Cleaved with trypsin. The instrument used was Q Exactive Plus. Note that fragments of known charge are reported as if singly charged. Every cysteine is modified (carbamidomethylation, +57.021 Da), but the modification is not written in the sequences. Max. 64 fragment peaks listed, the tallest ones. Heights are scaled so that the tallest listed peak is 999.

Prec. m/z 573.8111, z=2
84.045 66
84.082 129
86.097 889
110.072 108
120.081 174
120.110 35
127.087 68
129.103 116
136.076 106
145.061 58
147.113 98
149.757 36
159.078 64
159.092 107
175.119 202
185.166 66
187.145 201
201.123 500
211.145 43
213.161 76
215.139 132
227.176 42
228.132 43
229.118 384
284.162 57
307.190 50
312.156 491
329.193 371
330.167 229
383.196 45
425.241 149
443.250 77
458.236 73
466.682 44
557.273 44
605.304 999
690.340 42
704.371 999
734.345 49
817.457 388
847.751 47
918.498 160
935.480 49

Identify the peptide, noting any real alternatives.
DLTLVFEPGR
How sure: 0.99

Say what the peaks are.
mz,ion
84.045,imm E-H2O
86.097,imm L/I
120.081,imm F
175.119,y1
185.166,int. LV-CO
187.145,int. LT-CO
201.123,a2
213.161,int. LV
215.139,int. LT
229.118,b2
312.156,b3-H2O
329.193,y3
330.167,b3
425.241,b4-H2O
443.250,b4
458.236,y4
605.304,y5
704.371,y6
817.457,y7
918.498,y8